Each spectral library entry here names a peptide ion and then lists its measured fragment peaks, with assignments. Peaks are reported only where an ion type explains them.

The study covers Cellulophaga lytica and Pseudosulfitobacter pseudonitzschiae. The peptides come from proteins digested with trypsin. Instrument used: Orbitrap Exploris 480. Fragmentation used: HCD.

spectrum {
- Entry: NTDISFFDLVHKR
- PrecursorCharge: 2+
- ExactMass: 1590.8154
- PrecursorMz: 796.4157
ProductMz intensity label
120.081 97 imm. F
175.119 159 y1
188.103 172 a2
198.088 91 b2-H2O
199.071 67 b2-NH3
216.098 590 b2
303.214 81 y2
313.114 76 b3-H2O
331.125 429 b3
440.273 192 y3
444.207 108 b4
539.342 96 y4
574.816 139 y9 2+
631.359 139 y10 2+
652.425 228 y5
688.872 114 y11 2+
739.394 91 y12 2+
767.453 189 y6
787.411 157 parent-H2O 2+
787.903 177 parent-NH3 2+
914.522 427 y7
1061.591 430 y8
1148.621 1000 y9
1261.704 160 y10
1376.724 214 y11
}
Confidence: very strong

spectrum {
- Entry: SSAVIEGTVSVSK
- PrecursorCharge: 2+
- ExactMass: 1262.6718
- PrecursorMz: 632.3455
ProductMz intensity label
129.102 137 y1-H2O
143.118 93 int(AV-CO)
147.077 54 a2
147.113 61 y1
157.061 124 b2-H2O
171.113 57 int(AV)
175.072 67 b2
228.098 615 b3-H2O
234.145 114 y2
246.109 492 b3
258.146 48 int(SAV)
300.155 43 int(IEG)
315.203 119 y3-H2O
317.182 244 a4
327.166 65 b4-H2O
333.215 51 y3
345.177 428 b4
420.245 182 y4
458.262 82 b5
519.316 63 y5
569.292 41 b6-H2O
620.366 53 y6
677.384 509 y7
788.416 97 y8-H2O
806.426 795 y8
901.501 54 y9-H2O
919.510 1000 y9
1018.580 207 y10
1089.614 71 y11
}
Confidence: very strong

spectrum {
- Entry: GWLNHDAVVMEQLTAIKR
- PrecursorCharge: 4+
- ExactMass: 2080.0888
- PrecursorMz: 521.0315
ProductMz intensity label
101.071 146 imm. Q
104.053 281 imm. M
159.092 136 imm. W
175.119 200 y1
216.113 695 a2
244.108 556 b2
261.091 140 int(ME)
294.695 114 y5 2+
406.262 115 y7-H2O 2+
406.755 214 y7-NH3 2+
415.268 110 y7 2+
416.299 146 y3
470.783 287 y8-H2O 2+
479.788 267 y8 2+
487.336 334 y4
537.628 137 y14 3+
545.308 525 y9 2+
575.642 113 y15 3+
588.383 1000 y5
594.843 300 y10 2+
613.337 182 y16 3+
701.468 588 y6
794.358 364 b7
812.503 108 y7-NH3
829.526 431 y7
893.427 315 b8
958.570 329 y8
1089.612 142 y9
}
Confidence: very strong

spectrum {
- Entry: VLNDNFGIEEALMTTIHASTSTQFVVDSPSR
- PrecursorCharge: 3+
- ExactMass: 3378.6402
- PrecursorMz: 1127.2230
ProductMz intensity label
185.165 485 a2
213.159 342 b2
230.078 145 int(ND)
327.204 131 b3
344.119 181 int(NDN)
442.232 185 b4
446.237 666 y4
491.188 117 int(NDNF)
539.247 175 b5-NH3
561.266 142 y5
660.332 160 y6
686.307 203 b6-NH3
703.340 209 b6
743.339 136 b7-NH3
809.906 211 y15 2+
906.481 135 y8
967.479 165 y18 2+
1033.009 267 y19 2+
1089.555 184 y20 2+
1121.555 260 parent-NH3 3+
1125.071 247 y21 2+
1189.584 222 y22 2+
1222.612 122 y11
1245.111 182 y23-H2O 2+
1254.110 925 y23 2+
1310.672 234 y24 2+
1311.156 260 b24 2+
1323.656 109 y12
1330.159 161 y25-H2O 2+
1339.166 1000 y25 2+
1410.697 296 y13
1412.705 457 y26 2+
1469.730 163 y27 2+
1481.723 307 y14
1527.225 116 y28 2+
1584.251 165 y29 2+
1618.798 342 y15
}
Confidence: very strong

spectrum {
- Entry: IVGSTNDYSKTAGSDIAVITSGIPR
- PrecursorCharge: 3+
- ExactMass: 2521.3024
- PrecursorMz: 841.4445
ProductMz intensity label
136.076 169 imm. Y
185.165 869 a2
213.160 409 b2
270.181 97 b3
272.172 279 y2
442.278 221 y4
529.311 414 y5
630.358 919 y6
743.443 1000 y7
748.848 301 b15 2+
805.380 153 b16 2+
832.406 135 b17-NH3 2+
913.549 702 y9
918.505 103 y18 2+
1033.037 90 y20 2+
1047.526 93 b10-H2O
1083.562 109 y21 2+
1146.591 84 y23-H2O 2+
1147.076 119 y23-NH3 2+
1155.578 851 y23 2+
1205.125 87 y24 2+
1356.754 114 y14
1457.799 120 y15
1496.695 75 b15
}
Confidence: very strong